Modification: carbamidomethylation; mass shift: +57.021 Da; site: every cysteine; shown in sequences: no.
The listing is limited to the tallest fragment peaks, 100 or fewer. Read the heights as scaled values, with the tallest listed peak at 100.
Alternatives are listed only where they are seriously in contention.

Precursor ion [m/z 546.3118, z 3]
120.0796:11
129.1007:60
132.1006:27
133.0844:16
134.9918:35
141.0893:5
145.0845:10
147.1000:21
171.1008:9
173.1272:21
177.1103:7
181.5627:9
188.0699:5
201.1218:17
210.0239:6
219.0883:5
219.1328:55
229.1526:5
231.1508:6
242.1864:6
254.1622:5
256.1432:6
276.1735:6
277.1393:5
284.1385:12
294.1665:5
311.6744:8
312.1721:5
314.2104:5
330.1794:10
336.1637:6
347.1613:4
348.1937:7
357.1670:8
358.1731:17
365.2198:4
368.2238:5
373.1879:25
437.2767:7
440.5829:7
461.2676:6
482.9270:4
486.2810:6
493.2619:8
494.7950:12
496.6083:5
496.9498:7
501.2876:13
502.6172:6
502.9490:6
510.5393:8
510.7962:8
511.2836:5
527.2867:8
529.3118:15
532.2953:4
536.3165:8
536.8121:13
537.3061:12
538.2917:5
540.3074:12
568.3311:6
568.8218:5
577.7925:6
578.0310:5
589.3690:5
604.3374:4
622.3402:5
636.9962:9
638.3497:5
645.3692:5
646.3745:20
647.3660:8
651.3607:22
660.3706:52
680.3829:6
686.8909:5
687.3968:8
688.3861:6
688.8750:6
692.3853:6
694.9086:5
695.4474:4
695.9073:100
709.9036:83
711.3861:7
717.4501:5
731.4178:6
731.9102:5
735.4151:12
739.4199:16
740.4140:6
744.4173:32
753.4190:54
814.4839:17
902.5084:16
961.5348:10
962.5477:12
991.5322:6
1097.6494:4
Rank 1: HRQLSLPRFPSVSL
Confidence in the match: very high, 99%
Formula: C74H121N23O19; Monoisotopic mass: 1635.9209 Da; Backbone bonds with an ion: 8 of 13; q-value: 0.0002; Precursor neutral mass: 1635.914 Da; Stretches of unproven order: H1-R2, Q3-S5, P7-R8, P10-S11
What each peak is: 709.9036 b12++; 219.1328 y2; 753.4190 b13++; 660.3706 b11++; 744.4173 b13-H2O++; 132.1006 y1; 651.3607 b11-H2O++; 201.1218 y2-H2O; 902.5084 y8; 540.3074 precursor-H2O+++; 494.7950 b8++; 120.0796 immonium F; 311.6744 b5++; 486.2810 b8-NH3++; 568.3311 b9++; 294.1665 b2; 277.1393 b2-NH3; 622.3402 b5; 604.3374 b5-H2O

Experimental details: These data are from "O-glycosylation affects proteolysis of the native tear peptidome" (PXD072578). Sample organism: Homo sapiens. The sample: material: tear fluid; extract: endogenous peptides (10 kDa filtrate). No protease digestion was performed before the peptides were measured. Fragment spectra were generated by HCD and measured on Orbitrap Eclipse.